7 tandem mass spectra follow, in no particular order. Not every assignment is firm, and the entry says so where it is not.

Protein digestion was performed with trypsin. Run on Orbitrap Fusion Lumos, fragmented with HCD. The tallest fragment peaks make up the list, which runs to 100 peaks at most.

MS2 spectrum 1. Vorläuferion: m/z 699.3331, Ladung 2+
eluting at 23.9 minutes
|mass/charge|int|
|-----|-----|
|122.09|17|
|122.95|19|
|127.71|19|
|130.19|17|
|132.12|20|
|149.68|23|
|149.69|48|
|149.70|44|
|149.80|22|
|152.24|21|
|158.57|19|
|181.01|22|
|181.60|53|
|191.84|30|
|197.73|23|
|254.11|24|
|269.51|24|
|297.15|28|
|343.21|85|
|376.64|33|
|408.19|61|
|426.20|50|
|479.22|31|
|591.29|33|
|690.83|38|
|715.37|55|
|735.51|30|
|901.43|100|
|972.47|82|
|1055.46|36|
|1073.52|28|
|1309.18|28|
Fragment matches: 343.21 y3, 715.37 y6, 901.43 y8, 972.47 y9, 1073.52 y10, 254.11 b3, 426.20 b5, 1055.46 b11, 408.19 b5-H2O, 479.22 b6-H2O, 690.83 parent-NH3++
First choice: [Glu->pyro-Glu]-EAAATAGEKEDAPR
ID confidence: 0.35
Also possible: another sequence or form, 0.65

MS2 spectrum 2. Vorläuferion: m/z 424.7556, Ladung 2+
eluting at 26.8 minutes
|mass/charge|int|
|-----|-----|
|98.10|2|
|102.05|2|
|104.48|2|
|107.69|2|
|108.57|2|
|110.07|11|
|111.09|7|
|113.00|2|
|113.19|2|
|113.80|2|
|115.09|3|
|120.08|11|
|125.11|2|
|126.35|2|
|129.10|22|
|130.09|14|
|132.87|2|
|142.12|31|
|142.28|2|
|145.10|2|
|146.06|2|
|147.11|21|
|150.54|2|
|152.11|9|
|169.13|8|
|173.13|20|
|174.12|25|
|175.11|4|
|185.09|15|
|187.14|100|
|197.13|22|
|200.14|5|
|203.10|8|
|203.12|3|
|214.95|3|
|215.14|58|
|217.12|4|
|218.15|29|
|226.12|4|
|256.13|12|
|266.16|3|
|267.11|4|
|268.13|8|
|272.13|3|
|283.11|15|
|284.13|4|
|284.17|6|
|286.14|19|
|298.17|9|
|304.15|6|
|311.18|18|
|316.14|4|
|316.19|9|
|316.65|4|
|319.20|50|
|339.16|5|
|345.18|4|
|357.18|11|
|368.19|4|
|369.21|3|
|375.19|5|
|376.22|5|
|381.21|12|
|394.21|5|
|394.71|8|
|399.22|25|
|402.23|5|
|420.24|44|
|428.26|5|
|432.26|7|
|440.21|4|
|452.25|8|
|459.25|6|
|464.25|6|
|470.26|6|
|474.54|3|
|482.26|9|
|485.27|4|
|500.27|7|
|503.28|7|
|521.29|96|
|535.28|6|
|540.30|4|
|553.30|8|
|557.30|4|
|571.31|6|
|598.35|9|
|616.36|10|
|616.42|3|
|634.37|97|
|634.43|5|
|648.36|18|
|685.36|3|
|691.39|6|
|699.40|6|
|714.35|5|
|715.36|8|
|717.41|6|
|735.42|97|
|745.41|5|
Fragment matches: 147.11 y1, 218.15 y2, 319.20 y3, 420.24 y4, 521.29 y5, 634.37 y6, 735.42 y7, 215.14 b2, 129.10 y1-H2O, 130.09 y1-NH3, 200.14 y2-H2O, 402.23 y4-H2O, 503.28 y5-H2O, 616.36 y6-H2O, 717.41 y7-H2O, 197.13 b2-H2O, 187.14 a2, 175.11 int. TT-CO, 185.09 int. TT-H2O, 203.10 int. TT, 286.14 int. TTT-H2O, 298.17 int. TIT-H2O, 304.15 int. TTT, 316.19 int. TIT, 375.19 int. TTTA
First choice: ITITTTAK
ID confidence: 0.99
Also possible: none
Modified residues: none
Error: -5.7 ppm
Termini: one end was not made by the enzyme
Order not shown by the fragments: none

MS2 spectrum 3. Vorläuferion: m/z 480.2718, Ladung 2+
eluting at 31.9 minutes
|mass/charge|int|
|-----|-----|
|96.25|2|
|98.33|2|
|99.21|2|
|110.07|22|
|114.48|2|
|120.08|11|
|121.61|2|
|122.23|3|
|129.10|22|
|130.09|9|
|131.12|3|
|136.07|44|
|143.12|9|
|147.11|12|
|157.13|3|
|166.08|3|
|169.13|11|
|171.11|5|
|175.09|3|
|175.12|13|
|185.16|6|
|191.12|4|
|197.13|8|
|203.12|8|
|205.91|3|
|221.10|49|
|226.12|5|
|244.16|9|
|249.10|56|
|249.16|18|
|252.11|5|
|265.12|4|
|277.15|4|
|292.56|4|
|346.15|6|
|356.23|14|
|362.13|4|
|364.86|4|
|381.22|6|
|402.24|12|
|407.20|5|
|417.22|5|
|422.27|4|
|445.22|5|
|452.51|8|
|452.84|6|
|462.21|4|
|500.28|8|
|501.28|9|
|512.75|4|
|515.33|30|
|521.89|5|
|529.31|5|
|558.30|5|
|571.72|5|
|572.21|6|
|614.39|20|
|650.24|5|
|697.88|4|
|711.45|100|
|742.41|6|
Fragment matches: 175.12 y1, 402.24 y3, 515.33 y4, 614.39 y5, 711.45 y6, 356.23 y6++, 249.10 b2, 346.15 b3, 445.22 b4, 558.30 b5, 221.10 a2, 417.22 a4, 169.13 int. PV-CO, 197.13 int. PV, 110.07 imm. H
First choice: [Glu->pyro-Glu]-EHPVLLNR
ID confidence: 0.60
Also possible: another sequence or form, 0.40

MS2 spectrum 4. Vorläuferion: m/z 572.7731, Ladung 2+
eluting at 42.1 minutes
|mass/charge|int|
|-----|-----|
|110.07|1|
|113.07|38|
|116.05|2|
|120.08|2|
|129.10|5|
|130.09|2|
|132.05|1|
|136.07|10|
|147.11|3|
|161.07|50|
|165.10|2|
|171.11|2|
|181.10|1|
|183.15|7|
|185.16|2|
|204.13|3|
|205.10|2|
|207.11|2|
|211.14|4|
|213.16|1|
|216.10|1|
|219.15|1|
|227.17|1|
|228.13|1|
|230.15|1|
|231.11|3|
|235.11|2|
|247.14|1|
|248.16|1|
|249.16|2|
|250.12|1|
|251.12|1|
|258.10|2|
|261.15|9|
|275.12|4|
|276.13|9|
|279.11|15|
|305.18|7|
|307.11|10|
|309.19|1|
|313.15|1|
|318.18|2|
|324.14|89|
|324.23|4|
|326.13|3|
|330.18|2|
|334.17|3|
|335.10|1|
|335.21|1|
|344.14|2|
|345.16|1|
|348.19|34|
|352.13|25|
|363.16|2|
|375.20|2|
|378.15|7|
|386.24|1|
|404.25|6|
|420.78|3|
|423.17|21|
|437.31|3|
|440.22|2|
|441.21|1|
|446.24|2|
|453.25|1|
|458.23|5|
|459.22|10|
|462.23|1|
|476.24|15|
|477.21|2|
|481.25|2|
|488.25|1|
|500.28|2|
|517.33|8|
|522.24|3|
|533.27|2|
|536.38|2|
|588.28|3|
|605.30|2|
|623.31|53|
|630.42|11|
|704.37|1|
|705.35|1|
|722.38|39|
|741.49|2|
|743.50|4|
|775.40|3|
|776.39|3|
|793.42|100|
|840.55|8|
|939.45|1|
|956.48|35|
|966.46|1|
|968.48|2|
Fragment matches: 147.11 y1, 204.13 y2, 261.15 y3, 348.19 y4, 476.24 y5, 623.31 y6, 722.38 y7, 793.42 y8, 956.48 y9, 352.13 b2, 423.17 b3, 522.24 b4, 129.10 y1-H2O, 130.09 y1-NH3, 330.18 y4-H2O, 458.23 y5-H2O, 459.22 y5-NH3, 605.30 y6-H2O, 704.37 y7-H2O, 705.35 y7-NH3, 775.40 y8-H2O, 776.39 y8-NH3, 939.45 y9-NH3, 161.07 a1, 324.14 a2, 171.11 int. AV, 207.11 int. YA-CO, 216.10 int. QS, 219.15 int. VF-CO, 235.11 int. YA, 247.14 int. VF, 276.13 int. FQ, 318.18 int. AVF, 334.17 int. YAV, 345.16 int. FQS-H2O, 363.16 int. FQS, 375.20 int. VFQ, 446.24 int. AVFQ, 462.23 int. VFQS, 481.25 int. YAVF, 120.08 imm. F, 136.07 imm. Y
First choice: [Carbamidomethyl]-MYAVFQSGGK
ID confidence: 0.45
Also possible: M[Carbamidomethyl]YAVFQSGGK, 0.40
Positional isomers that this scan does not fully resolve.

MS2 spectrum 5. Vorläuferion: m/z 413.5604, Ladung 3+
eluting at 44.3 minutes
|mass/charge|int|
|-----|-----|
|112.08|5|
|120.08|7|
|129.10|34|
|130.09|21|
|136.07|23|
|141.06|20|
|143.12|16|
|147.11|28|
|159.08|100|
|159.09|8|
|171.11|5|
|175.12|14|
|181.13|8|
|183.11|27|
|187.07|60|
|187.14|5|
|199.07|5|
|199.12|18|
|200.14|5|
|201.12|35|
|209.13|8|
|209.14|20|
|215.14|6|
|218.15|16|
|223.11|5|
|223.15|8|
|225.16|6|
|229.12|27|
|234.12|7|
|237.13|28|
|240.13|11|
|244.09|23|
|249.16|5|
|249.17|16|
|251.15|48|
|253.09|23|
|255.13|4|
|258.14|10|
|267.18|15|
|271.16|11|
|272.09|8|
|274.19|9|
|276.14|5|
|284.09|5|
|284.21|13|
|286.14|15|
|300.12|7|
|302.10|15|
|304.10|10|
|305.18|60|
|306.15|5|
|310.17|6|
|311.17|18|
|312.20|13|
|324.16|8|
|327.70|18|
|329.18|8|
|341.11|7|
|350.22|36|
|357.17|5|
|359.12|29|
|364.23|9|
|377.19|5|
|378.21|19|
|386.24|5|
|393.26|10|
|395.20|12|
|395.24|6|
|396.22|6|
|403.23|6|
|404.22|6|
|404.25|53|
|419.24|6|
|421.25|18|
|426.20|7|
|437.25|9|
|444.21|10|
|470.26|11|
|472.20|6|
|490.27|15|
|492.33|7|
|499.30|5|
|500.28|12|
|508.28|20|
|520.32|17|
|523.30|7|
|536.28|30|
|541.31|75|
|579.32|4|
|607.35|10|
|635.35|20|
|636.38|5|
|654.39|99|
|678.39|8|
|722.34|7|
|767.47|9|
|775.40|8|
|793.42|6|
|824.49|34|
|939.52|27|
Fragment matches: 147.11 y1, 218.15 y2, 305.18 y3, 404.25 y4, 541.31 y5, 271.16 y5++, 654.39 y6, 327.70 y6++, 767.47 y7, 824.49 y8, 939.52 y9, 470.26 y9++, 229.12 b2, 472.20 b5, 129.10 y1-H2O, 130.09 y1-NH3, 200.14 y2-H2O, 386.24 y4-H2O, 523.30 y5-H2O, 636.38 y6-H2O, 201.12 a2, 444.21 a5, 240.13 int. VSA-H2O, 244.09 int. ADG, 258.14 int. VSA, 286.14 int. DGI, 302.10 int. DAD, 306.15 int. HVS-H2O, 324.16 int. HVS, 350.22 int. LHV, 357.17 int. ADGI, 359.12 int. DADG, 364.23 int. ILH, 395.20 int. HVSA, 421.25 int. GILH, 437.25 int. LHVS
First choice: IDADGILHVSAK
ID confidence: 0.99
Also possible: none
Modified residues: none
Error: -5.9 ppm
Termini: one end was not made by the enzyme
Order not shown by the fragments: I1-D2

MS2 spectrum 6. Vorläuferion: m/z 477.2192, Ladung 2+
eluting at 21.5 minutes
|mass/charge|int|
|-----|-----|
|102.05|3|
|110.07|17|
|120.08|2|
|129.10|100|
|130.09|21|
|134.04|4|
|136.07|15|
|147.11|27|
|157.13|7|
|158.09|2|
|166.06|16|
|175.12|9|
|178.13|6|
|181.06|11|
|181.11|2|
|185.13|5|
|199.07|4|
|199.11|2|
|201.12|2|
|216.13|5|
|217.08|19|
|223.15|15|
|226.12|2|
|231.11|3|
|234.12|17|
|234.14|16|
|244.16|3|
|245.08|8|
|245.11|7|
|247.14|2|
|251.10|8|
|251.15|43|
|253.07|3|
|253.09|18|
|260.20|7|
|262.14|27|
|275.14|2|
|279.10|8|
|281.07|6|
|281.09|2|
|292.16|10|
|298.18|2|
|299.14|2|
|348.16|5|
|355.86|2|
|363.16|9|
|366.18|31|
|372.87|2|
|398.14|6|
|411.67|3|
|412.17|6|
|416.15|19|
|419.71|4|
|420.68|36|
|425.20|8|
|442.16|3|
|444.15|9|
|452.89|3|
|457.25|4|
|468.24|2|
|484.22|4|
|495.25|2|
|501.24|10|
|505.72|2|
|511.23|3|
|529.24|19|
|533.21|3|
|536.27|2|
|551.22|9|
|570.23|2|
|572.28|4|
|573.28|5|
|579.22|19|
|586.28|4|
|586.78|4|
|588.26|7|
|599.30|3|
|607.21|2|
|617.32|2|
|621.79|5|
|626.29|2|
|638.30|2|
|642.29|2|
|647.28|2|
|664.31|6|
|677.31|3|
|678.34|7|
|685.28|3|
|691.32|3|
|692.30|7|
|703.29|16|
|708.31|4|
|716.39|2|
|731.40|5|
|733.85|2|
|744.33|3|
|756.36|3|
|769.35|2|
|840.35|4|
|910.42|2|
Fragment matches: 134.04 y1, 262.14 y2, 425.20 y3, 588.26 y4, 703.29 y5, 840.35 y6, 420.68 y6++, 251.15 b2, 366.18 b3, 529.24 b4, 692.30 b5, 245.11 y2-NH3, 685.28 y5-H2O, 411.67 y6-H2O++, 348.16 b3-H2O, 511.23 b4-H2O, 223.15 a2, 501.24 a4, 664.31 a5, 416.15 int. HDY, 442.16 int. DYY, 579.22 int. HDYY, 110.07 imm. H, 136.07 imm. Y
First choice: LHDYYKD
ID confidence: 0.99
Also possible: none
Modified residues: none
Error: -5.4 ppm
Termini: one end was not made by the enzyme
Order not shown by the fragments: none

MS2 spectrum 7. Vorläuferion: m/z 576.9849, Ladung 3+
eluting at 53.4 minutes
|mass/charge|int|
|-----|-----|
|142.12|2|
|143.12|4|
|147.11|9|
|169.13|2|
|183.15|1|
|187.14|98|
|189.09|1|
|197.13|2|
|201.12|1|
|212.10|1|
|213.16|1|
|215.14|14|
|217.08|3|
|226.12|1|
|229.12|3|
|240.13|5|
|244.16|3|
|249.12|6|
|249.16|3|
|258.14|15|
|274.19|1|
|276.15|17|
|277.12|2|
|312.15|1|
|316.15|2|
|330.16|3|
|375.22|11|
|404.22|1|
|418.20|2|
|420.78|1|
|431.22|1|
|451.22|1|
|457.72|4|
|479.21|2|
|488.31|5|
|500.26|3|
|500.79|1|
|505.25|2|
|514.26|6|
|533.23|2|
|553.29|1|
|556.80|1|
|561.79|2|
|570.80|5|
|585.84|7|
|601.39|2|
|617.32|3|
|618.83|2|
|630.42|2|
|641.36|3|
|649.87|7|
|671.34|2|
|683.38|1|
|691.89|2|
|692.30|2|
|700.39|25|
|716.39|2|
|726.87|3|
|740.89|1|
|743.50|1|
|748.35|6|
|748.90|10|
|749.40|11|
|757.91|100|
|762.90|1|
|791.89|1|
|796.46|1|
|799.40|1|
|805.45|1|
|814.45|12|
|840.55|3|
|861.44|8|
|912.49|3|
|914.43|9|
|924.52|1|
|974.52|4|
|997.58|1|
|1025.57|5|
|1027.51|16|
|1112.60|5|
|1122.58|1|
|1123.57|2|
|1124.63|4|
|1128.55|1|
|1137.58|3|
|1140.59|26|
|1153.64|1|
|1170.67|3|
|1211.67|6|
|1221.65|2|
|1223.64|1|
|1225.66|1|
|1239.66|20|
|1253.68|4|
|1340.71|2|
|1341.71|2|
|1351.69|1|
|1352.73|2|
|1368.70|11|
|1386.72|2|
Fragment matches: 147.11 y1, 276.15 y2, 375.22 y3, 488.31 y4, 601.39 y5, 500.79 y8++, 1170.67 y10, 585.84 y10++, 649.87 y11++, 700.39 y12++, 757.91 y13++, 814.45 y14++, 215.14 b2, 330.16 b3, 500.26 b9++, 1128.55 b10, 258.14 y2-H2O, 641.36 y11-NH3++, 691.89 y12-NH3++, 748.90 y13-H2O++, 749.40 y13-NH3++, 805.45 y14-H2O++, 197.13 b2-H2O, 312.15 b3-H2O, 1223.64 b11-H2O, 187.14 a2, 189.09 int. DT-CO, 201.12 int. LD-CO, 213.16 int. LV, 217.08 int. DT, 229.12 int. LD
First choice: TLDTQGLRNELLVEK
ID confidence: 0.75
Also possible: another sequence or form, 0.25